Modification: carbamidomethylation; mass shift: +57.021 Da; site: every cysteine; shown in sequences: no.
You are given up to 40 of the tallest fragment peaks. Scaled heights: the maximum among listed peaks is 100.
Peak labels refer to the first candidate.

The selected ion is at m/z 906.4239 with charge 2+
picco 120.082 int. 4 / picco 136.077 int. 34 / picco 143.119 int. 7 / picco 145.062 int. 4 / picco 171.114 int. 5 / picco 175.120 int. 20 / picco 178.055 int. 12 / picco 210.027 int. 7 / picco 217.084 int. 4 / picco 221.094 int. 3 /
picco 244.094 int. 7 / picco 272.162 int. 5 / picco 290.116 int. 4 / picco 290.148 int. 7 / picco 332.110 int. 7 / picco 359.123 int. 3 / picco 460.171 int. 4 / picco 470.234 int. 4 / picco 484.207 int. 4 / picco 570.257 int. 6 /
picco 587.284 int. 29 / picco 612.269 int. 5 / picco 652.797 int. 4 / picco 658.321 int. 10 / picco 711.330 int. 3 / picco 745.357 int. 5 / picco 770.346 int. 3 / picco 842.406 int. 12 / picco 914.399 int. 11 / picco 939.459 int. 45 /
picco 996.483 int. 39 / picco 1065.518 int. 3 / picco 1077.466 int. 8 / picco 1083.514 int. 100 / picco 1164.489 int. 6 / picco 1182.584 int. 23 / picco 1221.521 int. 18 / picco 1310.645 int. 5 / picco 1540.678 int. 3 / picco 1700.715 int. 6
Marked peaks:
175.120  y1+
290.148  y2+
587.284  y5+
658.321  y6+
745.357  y7+
842.406  y8+
939.459  y9+
470.234  y9++
996.483  y10+
1083.514  y11+
1182.584  y12+
1310.645  y13+
171.114  b2+
272.162  b3+
570.257  y5-NH3+
484.207  b5-H2O+
612.269  b6-H2O+
711.330  b7-H2O+
143.119  a2+
145.062  internal SG
217.084  internal TD
244.094  internal DQ
332.110  internal TDD
359.123  internal DDQ
460.171  internal TDDQ
Top hit: GLTDDQVSGPPSAPAEDR
Match confidence: very high
Modifications: none
Elemental formula: C74H118N22O31
Error: -0.0 ppm
Matched intensity: 74%
From protein: Protein TFG (TFG, Q92734)
Protein's organism: Homo sapiens
Observed mass: 1810.833 Da

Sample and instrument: The origin of the sample is Homo sapiens. Sample conditions: strain: Jurkat clone E6-1; material: cells; medium: RPMI-1640 with 10% FBS. The protease used was trypsin. What were the spectra measured on? Q Exactive. Multiply charged fragments may be listed at their singly charged m/z, since the data were charge-deconvoluted.